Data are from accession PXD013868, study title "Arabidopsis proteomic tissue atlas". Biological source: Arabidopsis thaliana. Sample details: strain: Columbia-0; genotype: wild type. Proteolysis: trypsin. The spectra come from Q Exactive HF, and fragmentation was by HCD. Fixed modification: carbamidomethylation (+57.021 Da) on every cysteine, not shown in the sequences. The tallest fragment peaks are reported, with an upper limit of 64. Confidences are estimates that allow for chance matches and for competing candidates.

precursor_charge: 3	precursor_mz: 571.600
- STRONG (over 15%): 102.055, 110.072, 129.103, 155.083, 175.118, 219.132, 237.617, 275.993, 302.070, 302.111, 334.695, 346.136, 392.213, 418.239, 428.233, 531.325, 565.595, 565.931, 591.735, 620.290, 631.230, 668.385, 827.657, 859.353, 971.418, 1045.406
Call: RDDEDVEADHLKDR [0.99]
PTMs: none | Elemental formula: C68H109N23O29 | Monoisotopic mass: 1711.7762 Da | Share of listed intensity explained: 64% | Bonds covered: 7 of 13 | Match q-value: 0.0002
Assignments:
102.055,imm. E
110.072,imm. H
175.118,y1
334.695,y5++
392.213,y6++
418.239,y3
531.325,y4
565.595,parent-H2O+++
565.931,parent-NH3+++
591.735,b10++
631.230,b5
668.385,y5
859.353,b7
1045.406,b9